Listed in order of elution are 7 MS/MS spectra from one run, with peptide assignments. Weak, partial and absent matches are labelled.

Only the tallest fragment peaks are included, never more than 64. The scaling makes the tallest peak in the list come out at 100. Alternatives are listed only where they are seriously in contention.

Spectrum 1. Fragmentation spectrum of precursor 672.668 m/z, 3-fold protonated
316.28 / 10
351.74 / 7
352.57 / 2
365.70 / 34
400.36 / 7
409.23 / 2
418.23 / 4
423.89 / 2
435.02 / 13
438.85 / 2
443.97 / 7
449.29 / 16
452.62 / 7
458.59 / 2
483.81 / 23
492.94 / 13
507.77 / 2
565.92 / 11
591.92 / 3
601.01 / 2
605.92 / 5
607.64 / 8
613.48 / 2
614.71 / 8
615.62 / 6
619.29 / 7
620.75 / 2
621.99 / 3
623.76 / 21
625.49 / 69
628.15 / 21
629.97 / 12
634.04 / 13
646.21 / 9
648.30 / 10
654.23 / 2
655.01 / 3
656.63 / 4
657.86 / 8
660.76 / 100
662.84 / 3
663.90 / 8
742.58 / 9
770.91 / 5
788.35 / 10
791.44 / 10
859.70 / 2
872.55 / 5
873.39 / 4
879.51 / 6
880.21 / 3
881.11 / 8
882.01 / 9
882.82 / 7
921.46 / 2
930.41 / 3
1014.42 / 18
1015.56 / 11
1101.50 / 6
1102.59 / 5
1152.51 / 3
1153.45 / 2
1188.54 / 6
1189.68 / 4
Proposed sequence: (tmtpro)-RTS(ph)VSSPEQPQPYR (prob. 0.70); else (tmtpro)-RT(ph)SVSSPEQPQPYR (prob. 0.25)
Matched peaks for the first candidate:
b_3-H3PO4++ 316.28
b_5-H3PO4++ 409.23
y_3+ 435.02
y_8++ 507.77
b_8-H3PO4++ 565.92
b_8++ 614.71
b_9-H3PO4++ 629.97
b_11-H3PO4++ 742.58
y_6+ 788.35
b_11++ 791.44
b_13-H3PO4++ 872.55
b_13++ 921.46
y_8+ 1014.42
y_8+ isotope 1015.56
y_9+ 1101.50
y_9+ isotope 1102.59
y_10+ 1188.54
y_10+ isotope 1189.68

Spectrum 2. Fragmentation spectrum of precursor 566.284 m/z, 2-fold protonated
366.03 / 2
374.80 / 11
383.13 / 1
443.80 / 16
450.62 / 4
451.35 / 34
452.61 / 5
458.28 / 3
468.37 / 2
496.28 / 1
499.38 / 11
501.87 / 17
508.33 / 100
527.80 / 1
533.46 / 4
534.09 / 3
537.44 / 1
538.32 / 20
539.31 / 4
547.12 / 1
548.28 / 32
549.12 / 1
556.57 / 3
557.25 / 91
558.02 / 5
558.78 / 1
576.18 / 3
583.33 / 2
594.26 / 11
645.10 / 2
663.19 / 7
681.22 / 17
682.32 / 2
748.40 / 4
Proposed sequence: (ac)-SSS(ph)PLSK(tmtpro) (prob. 0.95)
Share of listed intensity explained: 54%
Bond coverage: 5 of 6
Protein match: Ubiquitin-like modifier-activating enzyme 1 (Uba1, Q02053)
Stretches of unproven order: P4-L5
Matched peaks:
y_4++ 374.80
b_4-H3PO4+ 383.13
y_1+ 451.35
y_5++ 458.28
b_5-H3PO4+ 496.28
y_6++ 501.87
y_2+ 538.32
y_2+ isotope 539.31
parent-H2O++ 557.25
b_5-H2O+ 576.18
b_6-H3PO4+ 583.33
b_5+ 594.26
b_6-H2O+ 663.19
b_6+ 681.22
b_6+ isotope 682.32
y_4+ 748.40

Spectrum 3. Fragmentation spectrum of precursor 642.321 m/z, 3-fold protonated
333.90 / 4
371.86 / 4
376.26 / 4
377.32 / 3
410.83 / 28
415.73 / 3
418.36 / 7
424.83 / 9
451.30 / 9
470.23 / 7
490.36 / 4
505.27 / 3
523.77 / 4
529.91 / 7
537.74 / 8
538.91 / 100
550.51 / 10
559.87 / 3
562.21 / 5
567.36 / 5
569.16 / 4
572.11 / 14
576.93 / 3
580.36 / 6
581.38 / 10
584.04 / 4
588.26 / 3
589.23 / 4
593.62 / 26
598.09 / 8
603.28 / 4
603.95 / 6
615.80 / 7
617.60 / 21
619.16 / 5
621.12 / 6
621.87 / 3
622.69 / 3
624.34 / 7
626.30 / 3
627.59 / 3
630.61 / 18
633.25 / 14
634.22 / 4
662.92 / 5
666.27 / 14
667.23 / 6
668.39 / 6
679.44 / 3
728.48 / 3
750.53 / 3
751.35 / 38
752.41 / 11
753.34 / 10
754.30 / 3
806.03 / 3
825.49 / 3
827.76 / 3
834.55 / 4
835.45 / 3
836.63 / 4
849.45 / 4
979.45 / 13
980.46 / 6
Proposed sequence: (tmtpro)-ISYT(ph)PPESPVASHR (prob. 0.98)
Share of listed intensity explained: 47%
Bond coverage: 6 of 13
Protein match: Transcription factor ETV6 (Etv6, P97360)
Stretches of unproven order: I1-S2, P6-S8, P9-V10, A11-R14
Matched peaks:
b_5-H3PO4++ 424.83
y_4+ 470.23
y_9++ 490.36
b_2+ 505.27
b_7-H3PO4++ 537.74
y_10++ 538.91
y_11-H3PO4++ 580.36
b_8-H3PO4++ 581.38
b_8++ 630.61
y_6+ 666.27
y_6+ isotope 667.23
b_3+ 668.39
b_4-H3PO4+ 751.35
b_4-H3PO4+ isotope 752.41
b_4+ 849.45
y_9+ 979.45
y_9+ isotope 980.46

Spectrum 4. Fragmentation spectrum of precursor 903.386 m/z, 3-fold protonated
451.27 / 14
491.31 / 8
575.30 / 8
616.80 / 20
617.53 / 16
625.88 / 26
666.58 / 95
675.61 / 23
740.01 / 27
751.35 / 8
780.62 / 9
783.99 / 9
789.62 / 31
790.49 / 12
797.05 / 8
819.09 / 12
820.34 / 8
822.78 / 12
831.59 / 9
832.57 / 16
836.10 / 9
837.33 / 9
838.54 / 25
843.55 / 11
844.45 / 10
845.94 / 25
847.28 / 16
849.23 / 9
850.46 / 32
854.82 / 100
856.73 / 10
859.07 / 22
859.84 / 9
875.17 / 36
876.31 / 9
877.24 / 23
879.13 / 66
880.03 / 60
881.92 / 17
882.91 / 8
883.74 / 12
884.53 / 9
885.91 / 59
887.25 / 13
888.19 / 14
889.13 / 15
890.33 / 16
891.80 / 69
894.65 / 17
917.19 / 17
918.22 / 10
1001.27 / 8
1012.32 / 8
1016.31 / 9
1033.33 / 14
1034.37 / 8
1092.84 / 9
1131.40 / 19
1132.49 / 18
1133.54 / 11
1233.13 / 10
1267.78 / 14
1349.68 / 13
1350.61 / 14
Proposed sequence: (tmtpro)-AEAAEEDETVEVDVS(ph)DEEMAR (prob. 0.90)
Share of listed intensity explained: 25%
Bond coverage: 6 of 20
Protein match: M-phase phosphoprotein 6 (Mphosph6, Q9D1Q1)
Stretches of unproven order: A1-V10, S15-A20
Matched peaks:
b_10-H2O++ 666.58
b_10++ 675.61
b_11++ 740.01
y_13++ or b_12-H2O++ 780.62
b_12++ 789.62
b_13++ 847.28
y_7+ 917.19
y_7+ isotope 918.22
y_8+ 1016.31
y_9-H3PO4+ 1033.33
y_9-H3PO4+ isotope 1034.37
y_9+ 1131.40
b_20++ 1267.78
b_10+ 1349.68
b_10+ isotope 1350.61

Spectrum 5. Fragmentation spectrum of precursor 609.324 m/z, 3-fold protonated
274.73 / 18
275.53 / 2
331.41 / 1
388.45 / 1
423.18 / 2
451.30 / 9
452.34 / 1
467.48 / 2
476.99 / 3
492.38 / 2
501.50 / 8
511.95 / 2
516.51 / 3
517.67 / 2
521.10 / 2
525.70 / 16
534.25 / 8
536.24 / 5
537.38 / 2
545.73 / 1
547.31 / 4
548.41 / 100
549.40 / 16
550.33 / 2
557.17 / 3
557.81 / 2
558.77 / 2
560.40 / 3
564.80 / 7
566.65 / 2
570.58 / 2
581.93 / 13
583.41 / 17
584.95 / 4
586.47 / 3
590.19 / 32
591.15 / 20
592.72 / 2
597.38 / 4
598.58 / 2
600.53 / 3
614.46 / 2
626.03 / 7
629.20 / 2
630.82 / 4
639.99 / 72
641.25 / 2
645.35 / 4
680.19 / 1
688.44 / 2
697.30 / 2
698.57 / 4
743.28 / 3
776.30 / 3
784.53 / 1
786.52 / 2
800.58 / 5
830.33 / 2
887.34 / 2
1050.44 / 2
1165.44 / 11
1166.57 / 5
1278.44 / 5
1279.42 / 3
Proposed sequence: (tmtpro)-ASSIS(ph)GYDIPK(tmtpro) (prob. 0.60); else (tmtpro)-ASS(ph)ISGYDIPK(tmtpro) (prob. 0.20); else (tmtpro)-AS(ph)SISGYDIPK(tmtpro) (prob. 0.20)
Matched peaks for the first candidate:
y_2++ 274.73
y_1+ 451.30
y_1+ isotope 452.34
b_7-H3PO4++ 476.99
b_7++ 525.70
b_8-H3PO4++ 534.25
y_2+ 548.41
y_2+ isotope 549.40
y_7++ 581.93
b_8++ 583.41
y_8-H3PO4++ 590.19
b_9++ 639.99
b_4-H2O+ 645.35
b_10++ 688.44
y_4+ 776.30
b_8+ 1165.44
b_8+ isotope 1166.57
b_9+ 1278.44
b_9+ isotope 1279.42

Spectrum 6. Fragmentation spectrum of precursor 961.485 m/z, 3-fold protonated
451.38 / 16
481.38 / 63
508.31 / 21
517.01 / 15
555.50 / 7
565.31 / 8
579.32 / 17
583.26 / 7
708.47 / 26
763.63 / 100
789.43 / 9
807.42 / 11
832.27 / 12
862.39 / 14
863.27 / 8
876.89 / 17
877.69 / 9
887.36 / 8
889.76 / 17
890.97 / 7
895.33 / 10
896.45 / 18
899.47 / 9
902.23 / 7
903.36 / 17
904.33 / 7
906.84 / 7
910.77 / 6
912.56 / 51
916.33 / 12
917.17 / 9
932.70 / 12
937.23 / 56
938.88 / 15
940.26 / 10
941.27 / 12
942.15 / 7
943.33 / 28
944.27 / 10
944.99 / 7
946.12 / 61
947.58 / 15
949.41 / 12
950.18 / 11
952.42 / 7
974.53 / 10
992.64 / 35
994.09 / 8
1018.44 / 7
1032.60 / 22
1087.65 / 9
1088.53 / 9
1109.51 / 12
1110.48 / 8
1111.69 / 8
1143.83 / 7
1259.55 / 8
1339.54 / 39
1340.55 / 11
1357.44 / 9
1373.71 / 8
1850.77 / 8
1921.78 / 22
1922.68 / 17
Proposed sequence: (tmtpro)-SQGGGDSVS(ph)PTPPEGLAPGVEAGK(tmtpro) (prob. 0.80)
Matched peaks:
y_1+ 451.38
y_7++ 481.38
y_2+ 508.31
y_8++ 517.01
y_3+ 579.32
y_4+ 708.47
y_13++ 763.63
y_5-H2O+ or b_6-NH3+ 789.43
y_5+ 807.42
y_15++ 862.39
b_16-H3PO4++ 876.89
b_17-H3PO4++ 912.56
y_16-H2O++ 937.23
y_16++ 946.12
b_17-H2O++ 952.42
b_8-H2O+ 974.53
b_8+ 992.64
y_8+ 1032.60
b_11-H3PO4+ 1259.55
b_11-H2O+ 1339.54
b_11-H2O+ isotope 1340.55
b_11+ 1357.44
b_16+ 1850.77
b_17+ 1921.78
b_17+ isotope 1922.68

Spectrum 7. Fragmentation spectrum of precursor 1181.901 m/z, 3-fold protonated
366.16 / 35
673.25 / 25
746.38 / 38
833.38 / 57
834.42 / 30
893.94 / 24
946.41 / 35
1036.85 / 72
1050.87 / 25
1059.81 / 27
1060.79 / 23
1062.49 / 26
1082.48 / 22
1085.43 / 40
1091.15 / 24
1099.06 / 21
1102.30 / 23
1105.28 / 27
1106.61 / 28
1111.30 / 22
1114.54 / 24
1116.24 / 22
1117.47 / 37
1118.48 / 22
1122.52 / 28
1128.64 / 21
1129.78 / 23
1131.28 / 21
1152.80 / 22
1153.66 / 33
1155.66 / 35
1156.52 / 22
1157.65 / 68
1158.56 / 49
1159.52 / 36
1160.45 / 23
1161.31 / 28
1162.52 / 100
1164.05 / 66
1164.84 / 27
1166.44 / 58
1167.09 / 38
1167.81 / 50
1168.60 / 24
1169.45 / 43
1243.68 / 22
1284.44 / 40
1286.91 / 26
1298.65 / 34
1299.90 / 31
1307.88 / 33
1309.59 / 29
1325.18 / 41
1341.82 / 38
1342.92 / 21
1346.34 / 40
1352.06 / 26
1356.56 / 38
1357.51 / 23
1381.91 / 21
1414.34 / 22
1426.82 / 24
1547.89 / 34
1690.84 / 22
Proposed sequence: (tmtpro)-LLGSSDDLSS(ph)DSEGHIAEESALLSPQQAFR (prob. 0.20); else (tmtpro)-LLGSS(ph)DDLSSDSEGHIAEESALLSPQQAFR (prob. 0.20); else (tmtpro)-LLGS(ph)SDDLSSDSEGHIAEESALLSPQQAFR (prob. 0.15); else (tmtpro)-LLGSSDDLS(ph)SDSEGHIAEESALLSPQQAFR (prob. 0.15)
Matched peaks for the first candidate:
y_6+ 746.38
y_7+ 833.38
y_7+ isotope 834.42
b_15-H3PO4++ 893.94
y_8+ 946.41
b_18-H3PO4++ 1050.87
b_19++ 1164.05
b_22++ 1299.90
b_23++ 1356.56
b_13+ 1690.84

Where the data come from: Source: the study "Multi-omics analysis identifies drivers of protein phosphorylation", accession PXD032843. The sample originates from Mus musculus. Sample conditions: strain: Collaborative Cross strains (mixed in multiplex); material: kidney; treatment: fasted 6 hours; extract: Fe-NTA phosphopeptide enrichment; multiplexed samples: male and female mice of 58 Collaborative Cross strains plus pooled reference. Digestion: trypsin. Method used for fragmentation: CID. Expect fragment mass errors of up to 0.5 m/z.